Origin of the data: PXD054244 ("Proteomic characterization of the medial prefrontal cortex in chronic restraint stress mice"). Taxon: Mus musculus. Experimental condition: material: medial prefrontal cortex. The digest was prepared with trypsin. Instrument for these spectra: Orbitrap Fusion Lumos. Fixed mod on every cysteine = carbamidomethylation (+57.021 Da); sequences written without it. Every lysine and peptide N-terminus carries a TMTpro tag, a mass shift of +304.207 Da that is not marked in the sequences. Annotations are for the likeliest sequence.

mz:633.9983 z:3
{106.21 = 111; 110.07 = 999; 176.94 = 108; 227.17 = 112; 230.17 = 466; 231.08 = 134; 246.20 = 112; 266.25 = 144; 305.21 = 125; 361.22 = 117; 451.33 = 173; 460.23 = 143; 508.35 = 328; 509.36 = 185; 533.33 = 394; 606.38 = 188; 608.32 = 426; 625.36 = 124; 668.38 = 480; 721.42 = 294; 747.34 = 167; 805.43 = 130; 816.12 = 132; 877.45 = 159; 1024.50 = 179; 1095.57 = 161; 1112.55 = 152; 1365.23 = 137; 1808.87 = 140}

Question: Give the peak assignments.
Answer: Imm-H = 110.07, y1 = 451.33, y2 = 508.35, b3 = 608.32, y3 = 668.38, b4 = 721.42, y4 = 805.43, b6-H2O = 877.45, b7 = 1024.50, b8 = 1095.57

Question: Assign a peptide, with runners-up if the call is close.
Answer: TSDLSSEAHCGK
Conf.: near certain
Alternative assignments: none

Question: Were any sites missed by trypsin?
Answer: Zero.